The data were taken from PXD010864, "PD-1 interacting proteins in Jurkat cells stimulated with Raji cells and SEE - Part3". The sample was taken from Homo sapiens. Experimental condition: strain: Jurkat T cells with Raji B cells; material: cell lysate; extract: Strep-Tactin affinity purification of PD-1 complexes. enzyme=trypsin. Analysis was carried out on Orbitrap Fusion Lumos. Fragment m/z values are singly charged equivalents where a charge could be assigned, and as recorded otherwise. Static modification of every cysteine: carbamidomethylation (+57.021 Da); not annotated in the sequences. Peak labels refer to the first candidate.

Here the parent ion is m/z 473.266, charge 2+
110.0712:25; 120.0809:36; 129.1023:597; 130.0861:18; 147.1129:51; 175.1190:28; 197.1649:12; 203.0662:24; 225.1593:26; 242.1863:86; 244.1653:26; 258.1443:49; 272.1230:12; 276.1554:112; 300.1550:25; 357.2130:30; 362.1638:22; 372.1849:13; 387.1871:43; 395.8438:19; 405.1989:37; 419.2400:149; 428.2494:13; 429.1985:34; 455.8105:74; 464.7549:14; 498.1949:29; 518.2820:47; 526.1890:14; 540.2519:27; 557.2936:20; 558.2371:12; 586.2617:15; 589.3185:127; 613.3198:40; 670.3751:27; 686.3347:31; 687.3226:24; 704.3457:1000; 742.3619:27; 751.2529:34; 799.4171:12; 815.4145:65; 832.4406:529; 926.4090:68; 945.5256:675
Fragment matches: y1-18 129.1023 | y1-17 130.0861 | y1 147.1129 | b2-17 225.1593 | b2 242.1863 | y2-18 258.1443 | y2 276.1554 | int(DAI) 300.1550 | b3 357.2130 | y3-18 387.1871 | y3 405.1989 | b4 428.2494 | int(DAIE) 429.1985 | precursor-17^2 464.7549 | y4 518.2820 | y5 589.3185 | b6 670.3751 | y6-18 686.3347 | y6-17 687.3226 | y6 704.3457 | b7 799.4171 | y7-17 815.4145 | y7 832.4406 | precursor 945.5256
Suggested sequence: LKDAIEEK
Estimated probability: 0.99
Formula: C41H72N10O15 | Calculated mass: 944.5179 Da | Protein: Unconventional myosin-Ib (MYO1B, O43795) | Taxon: Homo sapiens | Measured neutral mass: 944.517 Da